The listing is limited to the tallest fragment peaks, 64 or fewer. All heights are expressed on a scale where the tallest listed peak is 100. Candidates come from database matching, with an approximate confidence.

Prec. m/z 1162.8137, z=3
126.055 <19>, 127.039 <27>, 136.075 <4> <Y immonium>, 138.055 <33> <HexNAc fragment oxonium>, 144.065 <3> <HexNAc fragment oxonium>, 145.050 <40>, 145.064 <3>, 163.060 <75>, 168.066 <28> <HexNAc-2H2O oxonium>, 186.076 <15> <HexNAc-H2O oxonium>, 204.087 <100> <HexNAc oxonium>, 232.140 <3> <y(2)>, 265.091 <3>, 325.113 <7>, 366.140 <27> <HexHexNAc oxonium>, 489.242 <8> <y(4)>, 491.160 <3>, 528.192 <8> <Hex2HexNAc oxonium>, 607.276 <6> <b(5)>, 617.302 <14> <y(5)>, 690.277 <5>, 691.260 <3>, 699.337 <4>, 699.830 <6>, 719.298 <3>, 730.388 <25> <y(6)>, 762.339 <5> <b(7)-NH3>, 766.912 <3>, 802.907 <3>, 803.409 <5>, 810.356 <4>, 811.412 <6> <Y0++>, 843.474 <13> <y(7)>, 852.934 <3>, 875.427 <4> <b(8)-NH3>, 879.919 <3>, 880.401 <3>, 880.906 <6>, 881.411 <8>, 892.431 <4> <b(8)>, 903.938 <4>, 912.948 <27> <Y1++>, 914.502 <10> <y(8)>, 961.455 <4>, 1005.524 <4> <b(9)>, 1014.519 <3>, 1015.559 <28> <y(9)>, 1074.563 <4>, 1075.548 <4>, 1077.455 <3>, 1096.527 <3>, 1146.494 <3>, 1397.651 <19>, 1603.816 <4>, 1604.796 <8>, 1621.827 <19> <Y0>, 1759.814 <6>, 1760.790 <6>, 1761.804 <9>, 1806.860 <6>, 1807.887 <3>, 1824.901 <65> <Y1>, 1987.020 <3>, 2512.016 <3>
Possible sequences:
1. EYSNITAILQEQGR plus an N-glycan near 1865 Da; its composition is open (prob. 0.90)
Measured neutral mass: 3485.419 Da

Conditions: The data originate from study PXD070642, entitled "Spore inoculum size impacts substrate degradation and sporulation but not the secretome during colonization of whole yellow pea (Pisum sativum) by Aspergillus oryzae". Species listed for the study: Lathyrus oleraceus and Aspergillus oryzae RIB40. Recorded for this sample: material: aqueous extract of colonized pea; time: 7 days; medium: whole yellow pea (solid-state fermentation). Protein digestion was performed with trypsin. Acquired on Orbitrap Exploris 480.